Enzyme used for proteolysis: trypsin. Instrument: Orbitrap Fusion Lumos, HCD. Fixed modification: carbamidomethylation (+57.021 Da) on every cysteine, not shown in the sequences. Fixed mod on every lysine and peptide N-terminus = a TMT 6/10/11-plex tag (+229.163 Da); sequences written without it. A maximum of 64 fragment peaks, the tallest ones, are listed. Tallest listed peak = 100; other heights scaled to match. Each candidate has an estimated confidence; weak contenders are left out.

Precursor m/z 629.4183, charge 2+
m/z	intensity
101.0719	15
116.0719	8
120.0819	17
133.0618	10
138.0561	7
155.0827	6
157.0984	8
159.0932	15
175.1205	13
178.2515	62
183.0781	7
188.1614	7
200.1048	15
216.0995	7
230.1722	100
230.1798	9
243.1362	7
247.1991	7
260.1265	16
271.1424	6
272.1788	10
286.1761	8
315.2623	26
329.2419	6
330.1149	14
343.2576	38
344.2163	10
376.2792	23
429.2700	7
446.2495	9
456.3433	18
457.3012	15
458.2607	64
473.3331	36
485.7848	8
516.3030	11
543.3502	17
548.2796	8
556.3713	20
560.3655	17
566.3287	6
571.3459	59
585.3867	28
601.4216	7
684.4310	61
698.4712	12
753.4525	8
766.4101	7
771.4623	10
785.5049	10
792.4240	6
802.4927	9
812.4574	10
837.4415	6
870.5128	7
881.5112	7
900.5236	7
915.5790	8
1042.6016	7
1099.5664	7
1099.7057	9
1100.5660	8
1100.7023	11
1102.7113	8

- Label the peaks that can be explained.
  - 376.2792: y(1)
- 473.3331: y(2)
- 560.3655: y(3)
- 802.4927: y(5)
- 915.5790: y(6)
- 343.2576: b(1)
- 456.3433: b(2)
- 585.3867: b(3)
- 698.4712: b(4)
- 785.5049: b(5)
- 315.2623: a(1)
- 230.1722: whole tag

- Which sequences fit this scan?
    LLEISPK 95%

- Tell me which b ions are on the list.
  b1, b2, b3, b4 and b5.